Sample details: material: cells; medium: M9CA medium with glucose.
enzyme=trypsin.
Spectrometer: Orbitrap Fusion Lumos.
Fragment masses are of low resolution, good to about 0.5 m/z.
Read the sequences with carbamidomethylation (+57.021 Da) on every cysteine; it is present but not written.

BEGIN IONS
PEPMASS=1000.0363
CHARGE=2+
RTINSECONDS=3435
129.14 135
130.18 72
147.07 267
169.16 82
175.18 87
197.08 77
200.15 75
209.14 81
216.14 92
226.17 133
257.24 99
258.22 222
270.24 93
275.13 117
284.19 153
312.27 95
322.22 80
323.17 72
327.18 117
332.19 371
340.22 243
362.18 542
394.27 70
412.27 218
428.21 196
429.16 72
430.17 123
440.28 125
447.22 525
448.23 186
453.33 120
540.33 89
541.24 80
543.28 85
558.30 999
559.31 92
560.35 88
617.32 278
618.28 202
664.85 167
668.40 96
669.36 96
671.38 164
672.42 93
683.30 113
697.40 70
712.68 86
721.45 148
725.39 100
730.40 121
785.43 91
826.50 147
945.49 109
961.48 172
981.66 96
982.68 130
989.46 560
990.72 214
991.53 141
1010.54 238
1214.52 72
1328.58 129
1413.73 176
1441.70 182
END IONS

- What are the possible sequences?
  - EAARPSITYPQNLPVSQK (prob. 99%)

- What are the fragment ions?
  147.07: y1 | 257.24: y2-18 | 258.22: y2-17 | 275.13: y2 | 362.18: y3 | 428.21: b4 | 429.16: b4 iso1 | 540.33: y5-18 | 558.30: y5 | 559.31: y5 iso1 | 664.85: b12(2+) | 671.38: y6 | 672.42: y6 iso1 | 697.40: a7 | 721.45: b13(2+) | 725.39: b7 | 785.43: y7 | 826.50: b8 | 961.48: a9 | 989.46: b9 | 1010.54: y9 | 1214.52: b11 | 1328.58: b12 | 1413.73: a13 | 1441.70: b13

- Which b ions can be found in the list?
  b4, b7, b8, b9, b11, b12 and b13.

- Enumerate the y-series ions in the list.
  y1, y2, y3, y5, y6, y7 and y9.